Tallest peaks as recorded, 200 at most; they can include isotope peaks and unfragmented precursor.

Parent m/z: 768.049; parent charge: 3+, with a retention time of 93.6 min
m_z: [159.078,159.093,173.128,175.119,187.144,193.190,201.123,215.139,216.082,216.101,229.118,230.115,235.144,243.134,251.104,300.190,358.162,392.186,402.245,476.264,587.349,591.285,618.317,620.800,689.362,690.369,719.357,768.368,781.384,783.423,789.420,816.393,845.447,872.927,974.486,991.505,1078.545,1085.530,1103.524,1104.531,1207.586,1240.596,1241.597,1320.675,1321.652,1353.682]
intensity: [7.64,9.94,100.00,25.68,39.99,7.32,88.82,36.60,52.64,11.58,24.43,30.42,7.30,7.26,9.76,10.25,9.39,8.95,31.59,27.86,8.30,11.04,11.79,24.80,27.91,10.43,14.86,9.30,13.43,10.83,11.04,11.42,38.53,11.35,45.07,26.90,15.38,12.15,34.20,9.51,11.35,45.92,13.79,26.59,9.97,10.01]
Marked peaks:
- 173.13: a2
- 201.12: b2
- 1240.60: y11
- 974.49: y9
- 845.45: y8
- 215.14: int(EL-CO)
- 1103.52: y10
- 402.25: y3
- 689.36: y6
- 175.12: y1
- 620.80: y11++
- 229.12: int(VE)
- 1241.60: y11 M+1
- 1085.53: y10-H2O
- 618.32: y5
- 816.39: y14++
- 872.93: y15++
- 591.29: b10-H2O++
- 690.37: y6 M+1
- 300.19: b3
- 1353.68: y12
- 1104.53: y10 M+1
- 358.16: int(VEE)
- 243.13: int(EL)
Peptide: SLVEELDYLHQ[Deamidated]EGVATDNLR 99%
Chemical formula: C99H156N26O37
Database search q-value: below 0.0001
Species: Streptococcus mutans

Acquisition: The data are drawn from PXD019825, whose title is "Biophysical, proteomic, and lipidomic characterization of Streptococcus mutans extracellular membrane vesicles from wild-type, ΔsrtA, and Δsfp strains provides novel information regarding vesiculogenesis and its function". The sample derives from Streptococcus mutans serotype C. Sample conditions: material: cytoplasmic membrane; medium: Terleckyj defined medium; genotype: srtA deletion. The digestion used trypsin. These spectra were measured on Q Exactive HF.